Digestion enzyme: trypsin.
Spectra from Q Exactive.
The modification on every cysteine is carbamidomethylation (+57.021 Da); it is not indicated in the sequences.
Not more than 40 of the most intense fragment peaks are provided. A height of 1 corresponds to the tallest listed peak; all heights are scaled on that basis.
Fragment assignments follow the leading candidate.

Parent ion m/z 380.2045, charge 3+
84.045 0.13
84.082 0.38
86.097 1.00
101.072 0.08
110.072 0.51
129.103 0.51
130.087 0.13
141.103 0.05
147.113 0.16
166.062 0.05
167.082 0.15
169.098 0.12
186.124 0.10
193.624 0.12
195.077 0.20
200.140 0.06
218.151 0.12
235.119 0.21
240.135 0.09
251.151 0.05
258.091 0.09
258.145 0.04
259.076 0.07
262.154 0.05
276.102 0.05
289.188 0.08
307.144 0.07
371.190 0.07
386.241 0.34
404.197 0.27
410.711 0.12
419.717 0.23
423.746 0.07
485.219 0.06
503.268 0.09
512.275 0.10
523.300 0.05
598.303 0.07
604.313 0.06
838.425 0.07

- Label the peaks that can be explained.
  147.113 y_1, 218.151 y_2, 289.188 y_3, 386.241 y_4, 193.624 y_4++, 523.300 y_5, 262.154 y_5++, 276.102 b_2, 129.103 y_1-H2O, 130.087 y_1-NH3, 200.140 y_2-H2O, 423.746 y_8-NH3++, 258.091 b_2-H2O, 259.076 b_2-NH3, 485.219 b_4-H2O, 598.303 b_5-H2O, 101.072 a_1, 141.103 int(PA-CO), 169.098 int(PA), 235.119 int(HP), 240.135 int(PAA), 251.151 int(LH), 84.045 imm. Q-NH3, 84.082 imm. K-NH3, 86.097 imm. L/I, 110.072 imm. H

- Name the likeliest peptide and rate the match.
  {"QM(ox)QVLHPAAK": "99%"}

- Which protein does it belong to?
  T-complex protein 1 subunit delta (CCT4, A0A671TEU4), residues 82 to 91.

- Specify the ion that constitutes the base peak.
  Ion imm. L/I is the peak at m/z 86.097: the immonium ion of leucine or isoleucine.

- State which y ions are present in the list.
  y1, y2, y3, y4 and y5.